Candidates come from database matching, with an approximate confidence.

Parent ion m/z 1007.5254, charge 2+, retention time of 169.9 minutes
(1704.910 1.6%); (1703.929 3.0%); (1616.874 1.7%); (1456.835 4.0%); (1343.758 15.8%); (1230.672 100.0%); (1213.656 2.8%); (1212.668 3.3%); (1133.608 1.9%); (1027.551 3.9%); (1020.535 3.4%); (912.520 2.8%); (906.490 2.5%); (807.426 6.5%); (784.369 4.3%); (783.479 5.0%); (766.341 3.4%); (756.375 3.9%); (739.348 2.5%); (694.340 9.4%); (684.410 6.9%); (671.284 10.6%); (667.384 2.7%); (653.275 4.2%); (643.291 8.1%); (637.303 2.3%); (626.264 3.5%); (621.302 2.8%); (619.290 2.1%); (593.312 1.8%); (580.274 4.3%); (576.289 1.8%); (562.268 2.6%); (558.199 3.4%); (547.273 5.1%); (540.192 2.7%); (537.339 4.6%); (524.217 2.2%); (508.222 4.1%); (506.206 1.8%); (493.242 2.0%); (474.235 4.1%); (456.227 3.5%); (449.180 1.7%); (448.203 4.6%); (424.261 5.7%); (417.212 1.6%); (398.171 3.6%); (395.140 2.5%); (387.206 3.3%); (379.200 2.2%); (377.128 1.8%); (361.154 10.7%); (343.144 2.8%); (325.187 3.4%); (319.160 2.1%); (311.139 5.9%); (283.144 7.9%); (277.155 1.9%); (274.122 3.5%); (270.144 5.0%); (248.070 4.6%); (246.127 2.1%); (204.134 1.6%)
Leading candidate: YFSC(cam)LIPLNVLFVEDGK
Probability correct: 0.99
Theoretical neutral mass: 2013.0281 Da
Protein match: AP-2 complex subunit beta (AP2B1, P63010)
Location: 815-831
Species: Homo sapiens
Observed mass: 2013.036 Da
Annotation: 204.134 [y2], 246.127 [internal C(cam)L-CO], 248.070 [internal SC(cam)], 274.122 [internal C(cam)L], 283.144 [a2], 311.139 [b2], 319.160 [y3], 325.187 [internal PLN], 343.144 [internal SC(cam)L-H2O], 361.154 [internal SC(cam)L], 377.128 [internal FSC(cam)-H2O], 387.206 [internal C(cam)LI], 395.140 [internal FSC(cam)], 398.171 [b3], 448.203 [y4], 474.235 [internal SC(cam)LI], 508.222 [internal FSC(cam)L], 537.339 [internal PLNVL], 540.192 [b4-H2O], 547.273 [y5], 558.199 [b4], 643.291 [a5], 653.275 [b5-H2O], 671.284 [b5], 684.410 [internal PLNVLF], 694.340 [y6], 756.375 [a6], 784.369 [b6], 807.426 [y7], 906.490 [y8], 1020.535 [y9], 1133.608 [y10], 1212.668 [y11-H2O], 1213.656 [y11-NH3], 1230.672 [y11], 1343.758 [y12], 1456.835 [y13], 1616.874 [y14]

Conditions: Sample source (organism): Homo sapiens. The sample: run type: fraction series; material: cell lysate tryptic digest; method: 2D SCX-RP UHPLC-MS/MS, long gradients; fraction: SCX 50 mM salt step. Fragmentation technique: HCD.